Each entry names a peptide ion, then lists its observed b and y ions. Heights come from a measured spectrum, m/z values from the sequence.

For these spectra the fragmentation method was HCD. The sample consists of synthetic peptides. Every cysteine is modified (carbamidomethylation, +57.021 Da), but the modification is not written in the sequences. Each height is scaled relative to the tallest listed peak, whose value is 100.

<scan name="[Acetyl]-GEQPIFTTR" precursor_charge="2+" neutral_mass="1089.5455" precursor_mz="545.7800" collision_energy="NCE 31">
<ms2>
<p Mz="862.4781" int="6" ann="y7"/>
<p Mz="734.4196" int="100" ann="y6"/>
<p Mz="637.3668" int="8" ann="y5"/>
<p Mz="524.2827" int="24" ann="y4"/>
<p Mz="454.1932" int="3" ann="b4"/>
<p Mz="377.2143" int="12" ann="y3"/>
<p Mz="367.7134" int="17" ann="y6²⁺"/>
<p Mz="357.1405" int="7" ann="b3"/>
<p Mz="276.1666" int="4" ann="y2"/>
<p Mz="229.0819" int="23" ann="b2"/>
<p Mz="175.1190" int="8" ann="y1"/>
</ms2>
</scan>

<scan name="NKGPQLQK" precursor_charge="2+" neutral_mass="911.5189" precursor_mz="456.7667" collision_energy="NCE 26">
<ms2>
<p Mz="798.4832" int="1" ann="y7"/>
<p Mz="766.4206" int="10" ann="b7"/>
<p Mz="670.3882" int="100" ann="y6"/>
<p Mz="638.3621" int="6" ann="b6"/>
<p Mz="613.3668" int="18" ann="y5"/>
<p Mz="525.2780" int="3" ann="b5"/>
<p Mz="399.7452" int="23" ann="y7²⁺"/>
<p Mz="388.2554" int="4" ann="y3"/>
<p Mz="300.1666" int="7" ann="b3"/>
<p Mz="275.1714" int="6" ann="y2"/>
<p Mz="243.1452" int="18" ann="b2"/>
<p Mz="147.1128" int="13" ann="y1"/>
</ms2>
</scan>

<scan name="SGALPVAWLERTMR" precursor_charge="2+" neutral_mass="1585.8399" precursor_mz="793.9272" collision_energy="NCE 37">
<ms2>
<p Mz="1258.6725" int="25" ann="y10"/>
<p Mz="1161.6198" int="4" ann="y9"/>
<p Mz="1062.5513" int="10" ann="y8"/>
<p Mz="991.5142" int="8" ann="y7"/>
<p Mz="805.4349" int="6" ann="y6"/>
<p Mz="750.4112" int="3" ann="y13²⁺"/>
<p Mz="692.3508" int="2" ann="y5"/>
<p Mz="686.3819" int="14" ann="y11²⁺"/>
<p Mz="629.8399" int="74" ann="y10²⁺"/>
<p Mz="596.3402" int="2" ann="b7"/>
<p Mz="581.3135" int="2" ann="y9²⁺"/>
<p Mz="563.3082" int="13" ann="y4"/>
<p Mz="531.7793" int="6" ann="y8²⁺"/>
<p Mz="496.2607" int="2" ann="y7²⁺"/>
<p Mz="426.2347" int="10" ann="b5"/>
<p Mz="407.2071" int="13" ann="y3"/>
<p Mz="329.1819" int="10" ann="b4"/>
<p Mz="306.1594" int="5" ann="y2"/>
<p Mz="216.0979" int="100" ann="b3"/>
<p Mz="175.1190" int="40" ann="y1"/>
<p Mz="145.0608" int="24" ann="b2"/>
</ms2>
</scan>